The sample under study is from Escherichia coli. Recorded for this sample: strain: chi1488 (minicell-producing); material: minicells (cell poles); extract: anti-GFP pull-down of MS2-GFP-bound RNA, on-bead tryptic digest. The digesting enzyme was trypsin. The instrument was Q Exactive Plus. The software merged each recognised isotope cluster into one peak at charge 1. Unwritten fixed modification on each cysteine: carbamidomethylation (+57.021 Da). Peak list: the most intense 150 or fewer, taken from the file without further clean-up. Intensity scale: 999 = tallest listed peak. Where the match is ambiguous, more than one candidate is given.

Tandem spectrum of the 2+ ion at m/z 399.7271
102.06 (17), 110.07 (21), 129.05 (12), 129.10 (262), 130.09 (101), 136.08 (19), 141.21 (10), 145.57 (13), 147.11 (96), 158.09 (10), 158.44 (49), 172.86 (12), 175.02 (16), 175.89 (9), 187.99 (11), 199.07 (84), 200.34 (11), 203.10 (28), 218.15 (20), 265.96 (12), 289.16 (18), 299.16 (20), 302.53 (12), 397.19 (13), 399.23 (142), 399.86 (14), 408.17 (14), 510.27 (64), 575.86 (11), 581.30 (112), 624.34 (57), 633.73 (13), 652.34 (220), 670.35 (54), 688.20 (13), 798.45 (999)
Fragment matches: 147.11 y1+, 218.15 y2+, 397.19 b3+, 510.27 b4+, 581.30 b5+, 652.34 b6+, 129.10 y1-H2O+, 130.09 y1-NH3+, 624.34 a6+, 798.45 p+, 399.23 internal REI, 102.06 imm E
Rank 1: [Gln->pyro-Glu]-QREIAAK [0.95]
Modified residues: cyclisation to pyroglutamate on the N-terminus
Elemental formula: C34H59N11O11
Calculated monoisotopic mass: 797.4396 Da
Mass error: +0.1 ppm
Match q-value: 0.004
Protein match: Ferric uptake regulation protein (fur, P0A9B1)
Location: 111-117
Protein's organism: Escherichia coli
Neutral mass: 797.440 Da
Order not shown by the fragments: Q1-E3